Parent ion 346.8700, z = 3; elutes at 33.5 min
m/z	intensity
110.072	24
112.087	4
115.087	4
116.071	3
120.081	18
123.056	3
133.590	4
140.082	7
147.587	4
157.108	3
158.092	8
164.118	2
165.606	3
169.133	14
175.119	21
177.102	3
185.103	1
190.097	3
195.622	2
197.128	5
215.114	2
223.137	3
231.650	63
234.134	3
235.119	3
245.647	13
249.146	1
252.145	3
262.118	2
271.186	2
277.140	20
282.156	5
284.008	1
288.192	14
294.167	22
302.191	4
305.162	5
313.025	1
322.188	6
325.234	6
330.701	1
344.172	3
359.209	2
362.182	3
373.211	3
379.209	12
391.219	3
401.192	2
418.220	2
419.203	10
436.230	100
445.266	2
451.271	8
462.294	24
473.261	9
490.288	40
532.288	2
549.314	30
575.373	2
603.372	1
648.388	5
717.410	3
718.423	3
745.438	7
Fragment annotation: 175.119 -> y_1+ +R, 322.188 -> y_2+ +F, 379.209 -> y_3+ +G, 436.230 -> y_4+ +G, 549.314 -> y_5+ +L, 648.388 -> y_6+ +V, 745.438 -> y_7+ +P, 451.271 -> y_8++ +R, 294.167 -> b_2+ +HR, 147.587 -> b_2++, 391.219 -> b_3+ +P, 490.288 -> b_4+ +V, 245.647 -> b_4++, 603.372 -> b_5+ +L, 302.191 -> b_5++, 330.701 -> b_6++ +G, 717.410 -> b_7+ +G, 359.209 -> b_7++, 157.108 -> y_1-H2O+, 158.092 -> y_1-NH3+, 305.162 -> y_2-NH3+, 362.182 -> y_3-NH3+, 418.220 -> y_4-H2O+, 419.203 -> y_4-NH3+, 532.288 -> y_5-NH3+, 277.140 -> b_2-NH3+, 373.211 -> b_3-H2O+, 473.261 -> b_4-NH3+, 462.294 -> a_4+, 575.373 -> a_5+, 169.133 -> internal-PV-CO, 197.128 -> internal-PV, 262.118 -> internal-GGF, 110.072 -> immonium H, 112.087 -> immonium R-NH3, 120.081 -> immonium F
Best hit: HRPVLGGFR
Conf.: near certain, 99%
Molecular formula: C47H75N17O10 | Bond coverage: 8 of 8 | Source protein: Protein kinase C and casein kinase substrate in neurons protein 3 (PACSIN3, Q9UKS6) | Protein's organism: Homo sapiens | Precursor neutral mass: 1037.588 Da

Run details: The origin of the sample is Homo sapiens. Peptides were fragmented with HCD.